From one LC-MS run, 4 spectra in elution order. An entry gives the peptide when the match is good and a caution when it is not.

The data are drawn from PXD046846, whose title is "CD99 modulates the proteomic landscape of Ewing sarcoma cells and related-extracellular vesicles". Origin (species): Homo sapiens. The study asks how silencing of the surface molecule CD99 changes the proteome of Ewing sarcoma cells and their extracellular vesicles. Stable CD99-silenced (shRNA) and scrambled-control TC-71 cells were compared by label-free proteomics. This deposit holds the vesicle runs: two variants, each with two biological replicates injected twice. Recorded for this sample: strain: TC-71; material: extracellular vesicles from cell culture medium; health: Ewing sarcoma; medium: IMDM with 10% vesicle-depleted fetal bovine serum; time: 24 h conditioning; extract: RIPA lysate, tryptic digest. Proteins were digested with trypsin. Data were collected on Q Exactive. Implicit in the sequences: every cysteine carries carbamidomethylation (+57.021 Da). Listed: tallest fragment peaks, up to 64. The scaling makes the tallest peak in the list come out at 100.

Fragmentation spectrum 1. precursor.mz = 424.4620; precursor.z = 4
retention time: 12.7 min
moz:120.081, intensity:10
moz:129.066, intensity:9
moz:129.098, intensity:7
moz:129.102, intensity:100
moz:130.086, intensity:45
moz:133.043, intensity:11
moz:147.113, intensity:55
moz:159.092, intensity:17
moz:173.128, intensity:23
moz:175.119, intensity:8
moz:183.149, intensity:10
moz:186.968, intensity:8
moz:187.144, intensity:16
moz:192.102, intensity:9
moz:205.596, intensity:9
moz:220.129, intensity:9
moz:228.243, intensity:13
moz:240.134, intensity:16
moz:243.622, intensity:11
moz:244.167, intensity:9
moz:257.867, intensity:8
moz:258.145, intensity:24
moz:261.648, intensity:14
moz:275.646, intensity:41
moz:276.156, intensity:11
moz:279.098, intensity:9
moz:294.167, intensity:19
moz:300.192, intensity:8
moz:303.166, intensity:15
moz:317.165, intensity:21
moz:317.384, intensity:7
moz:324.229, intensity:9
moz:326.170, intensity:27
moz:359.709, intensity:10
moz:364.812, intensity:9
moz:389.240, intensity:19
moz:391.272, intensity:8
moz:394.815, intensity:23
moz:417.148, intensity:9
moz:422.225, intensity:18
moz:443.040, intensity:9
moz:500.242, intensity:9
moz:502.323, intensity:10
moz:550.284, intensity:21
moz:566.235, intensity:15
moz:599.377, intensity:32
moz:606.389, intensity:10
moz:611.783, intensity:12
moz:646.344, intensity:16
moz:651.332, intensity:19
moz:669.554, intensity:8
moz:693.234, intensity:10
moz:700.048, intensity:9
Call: unassigned

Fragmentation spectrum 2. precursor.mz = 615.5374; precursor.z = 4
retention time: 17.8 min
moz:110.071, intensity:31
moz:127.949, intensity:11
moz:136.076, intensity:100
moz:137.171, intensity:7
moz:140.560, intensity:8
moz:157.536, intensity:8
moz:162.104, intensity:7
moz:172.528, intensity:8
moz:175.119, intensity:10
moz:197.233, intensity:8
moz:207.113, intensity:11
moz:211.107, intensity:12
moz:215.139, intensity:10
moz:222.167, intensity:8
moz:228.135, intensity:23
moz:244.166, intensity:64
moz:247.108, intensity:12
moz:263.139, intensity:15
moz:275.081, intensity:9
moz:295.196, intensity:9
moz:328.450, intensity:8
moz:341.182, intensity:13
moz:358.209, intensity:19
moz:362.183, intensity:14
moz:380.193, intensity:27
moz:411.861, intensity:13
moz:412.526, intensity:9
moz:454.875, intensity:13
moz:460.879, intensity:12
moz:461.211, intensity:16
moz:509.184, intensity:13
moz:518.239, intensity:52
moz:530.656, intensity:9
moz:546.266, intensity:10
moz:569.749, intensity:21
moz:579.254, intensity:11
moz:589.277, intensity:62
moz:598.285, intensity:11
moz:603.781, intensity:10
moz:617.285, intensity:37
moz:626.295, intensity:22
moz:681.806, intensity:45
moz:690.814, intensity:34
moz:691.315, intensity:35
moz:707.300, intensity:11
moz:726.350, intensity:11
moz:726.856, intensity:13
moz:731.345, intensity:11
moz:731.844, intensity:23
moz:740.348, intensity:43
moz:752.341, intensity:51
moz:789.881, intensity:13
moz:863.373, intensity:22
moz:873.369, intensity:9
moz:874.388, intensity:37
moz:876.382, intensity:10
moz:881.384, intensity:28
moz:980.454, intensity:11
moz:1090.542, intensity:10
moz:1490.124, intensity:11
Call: unknown

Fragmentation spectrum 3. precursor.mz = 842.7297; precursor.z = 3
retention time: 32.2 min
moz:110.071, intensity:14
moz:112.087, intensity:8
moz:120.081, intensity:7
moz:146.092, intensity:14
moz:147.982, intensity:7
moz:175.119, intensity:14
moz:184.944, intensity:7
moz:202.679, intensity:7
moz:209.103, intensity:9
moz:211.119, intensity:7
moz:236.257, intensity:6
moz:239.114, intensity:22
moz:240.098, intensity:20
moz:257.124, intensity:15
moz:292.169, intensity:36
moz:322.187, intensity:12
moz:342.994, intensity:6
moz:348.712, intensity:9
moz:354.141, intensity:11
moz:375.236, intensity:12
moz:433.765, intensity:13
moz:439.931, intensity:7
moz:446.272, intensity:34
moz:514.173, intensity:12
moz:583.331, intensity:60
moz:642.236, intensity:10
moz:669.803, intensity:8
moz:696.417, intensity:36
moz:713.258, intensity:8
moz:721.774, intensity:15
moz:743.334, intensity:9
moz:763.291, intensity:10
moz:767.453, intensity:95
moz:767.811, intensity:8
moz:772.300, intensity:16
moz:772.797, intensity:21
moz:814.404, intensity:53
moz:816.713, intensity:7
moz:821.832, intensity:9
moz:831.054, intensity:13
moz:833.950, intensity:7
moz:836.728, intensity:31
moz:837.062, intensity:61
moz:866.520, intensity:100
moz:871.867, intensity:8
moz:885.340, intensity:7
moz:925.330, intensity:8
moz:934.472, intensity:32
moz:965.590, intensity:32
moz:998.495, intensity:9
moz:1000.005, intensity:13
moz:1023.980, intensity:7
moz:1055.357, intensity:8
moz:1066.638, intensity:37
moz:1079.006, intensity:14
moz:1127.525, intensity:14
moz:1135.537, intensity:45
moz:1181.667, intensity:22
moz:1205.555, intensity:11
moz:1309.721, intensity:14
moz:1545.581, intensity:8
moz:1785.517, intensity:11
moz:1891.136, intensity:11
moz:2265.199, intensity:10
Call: unidentified

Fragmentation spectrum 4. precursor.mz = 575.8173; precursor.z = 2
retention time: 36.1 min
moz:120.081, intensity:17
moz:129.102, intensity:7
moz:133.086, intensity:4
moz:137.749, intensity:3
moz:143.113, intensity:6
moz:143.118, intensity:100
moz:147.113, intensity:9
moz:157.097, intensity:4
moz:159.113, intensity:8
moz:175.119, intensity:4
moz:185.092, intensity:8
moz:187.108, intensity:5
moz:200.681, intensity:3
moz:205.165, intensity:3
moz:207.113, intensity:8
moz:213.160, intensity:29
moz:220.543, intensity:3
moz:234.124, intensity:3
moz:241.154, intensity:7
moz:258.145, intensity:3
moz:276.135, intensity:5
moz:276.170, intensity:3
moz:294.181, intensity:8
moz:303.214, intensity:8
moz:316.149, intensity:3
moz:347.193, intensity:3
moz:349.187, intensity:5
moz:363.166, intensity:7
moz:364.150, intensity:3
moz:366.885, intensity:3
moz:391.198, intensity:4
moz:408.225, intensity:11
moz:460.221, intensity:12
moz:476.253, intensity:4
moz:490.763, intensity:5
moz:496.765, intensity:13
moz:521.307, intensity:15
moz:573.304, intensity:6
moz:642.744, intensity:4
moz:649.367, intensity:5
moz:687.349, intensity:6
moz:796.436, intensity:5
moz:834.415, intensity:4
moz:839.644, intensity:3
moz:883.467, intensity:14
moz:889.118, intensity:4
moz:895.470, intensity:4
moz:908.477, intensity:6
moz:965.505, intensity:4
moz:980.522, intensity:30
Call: unassigned